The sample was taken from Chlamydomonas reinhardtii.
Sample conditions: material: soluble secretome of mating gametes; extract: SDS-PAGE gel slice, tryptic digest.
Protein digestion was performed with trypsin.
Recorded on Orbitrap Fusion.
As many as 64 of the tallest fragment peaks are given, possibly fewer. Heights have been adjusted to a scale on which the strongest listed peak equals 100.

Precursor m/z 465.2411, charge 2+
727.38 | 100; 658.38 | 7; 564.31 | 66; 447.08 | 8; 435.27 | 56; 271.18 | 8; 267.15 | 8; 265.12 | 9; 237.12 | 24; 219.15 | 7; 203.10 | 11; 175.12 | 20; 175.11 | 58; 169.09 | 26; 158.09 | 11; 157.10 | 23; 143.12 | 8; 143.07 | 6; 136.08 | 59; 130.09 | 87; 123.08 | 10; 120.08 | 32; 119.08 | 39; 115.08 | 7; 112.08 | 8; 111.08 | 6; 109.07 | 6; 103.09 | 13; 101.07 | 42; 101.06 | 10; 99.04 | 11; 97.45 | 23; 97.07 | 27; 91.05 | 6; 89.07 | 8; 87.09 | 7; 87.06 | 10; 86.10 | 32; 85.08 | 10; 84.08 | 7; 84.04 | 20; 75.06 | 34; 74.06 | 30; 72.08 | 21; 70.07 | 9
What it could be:
* TTYEFLR	high, 95%
PTMs: none
Molecular formula: C43H64N10O13
Share of listed intensity explained: 52%
Bond coverage: 4 of 6
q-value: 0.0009
Taxon: Chlamydomonas reinhardtii
Stretches of unproven order: F5-L6
Peak assignments:
mz,ion
74.06,a1
84.04,immonium E-H2O
86.10,immonium L/I
120.08,immonium F
136.08,immonium Y
158.09,y1-NH3
175.11,a2
175.12,y1
203.10,b2
237.12,internal TY-CO
265.12,internal TY
271.18,y2-NH3
435.27,y3
564.31,y4
727.38,y5